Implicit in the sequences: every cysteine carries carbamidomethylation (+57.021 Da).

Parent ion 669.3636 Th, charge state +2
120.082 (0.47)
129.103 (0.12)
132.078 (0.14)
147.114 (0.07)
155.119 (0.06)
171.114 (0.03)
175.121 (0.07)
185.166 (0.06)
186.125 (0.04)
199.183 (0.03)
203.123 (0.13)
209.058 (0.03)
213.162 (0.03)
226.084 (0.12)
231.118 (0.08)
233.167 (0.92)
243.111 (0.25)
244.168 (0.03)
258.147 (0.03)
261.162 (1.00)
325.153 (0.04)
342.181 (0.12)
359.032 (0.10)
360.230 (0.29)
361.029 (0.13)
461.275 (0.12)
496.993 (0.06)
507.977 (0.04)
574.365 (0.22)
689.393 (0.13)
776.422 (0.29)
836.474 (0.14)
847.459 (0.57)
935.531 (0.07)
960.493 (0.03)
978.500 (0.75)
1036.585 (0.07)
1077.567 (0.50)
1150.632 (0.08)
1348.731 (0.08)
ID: FLVMASDLGKEK
Posterior probability: 0.99
Modifications: none
Molecular formula: C60H100N14O18S
Precursor error: +4.9 ppm
Source protein: EP300-interacting inhibitor of differentiation 3 (EID3, Q8N140)
Protein positions: 92-103
Residues the ladder does not order: F1-L2, G9-E11
Assignments: 147.114 is y1; 461.275 is y4; 574.365 is y5; 689.393 is y6; 776.422 is y7; 847.459 is y8; 978.500 is y9; 1077.567 is y10; 261.162 is b2; 360.230 is b3; 129.103 is y1-H2O; 258.147 is y2-H2O; 960.493 is y9-H2O; 233.167 is a2; 171.114 is internal LG; 185.166 is internal LV-CO; 186.125 is internal GK; 203.123 is internal VM-CO; 213.162 is internal LV; 231.118 is internal VM; 120.082 is imm F

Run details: Sample species: Homo sapiens. Digested with trypsin. For these spectra the fragmentation method was HCD.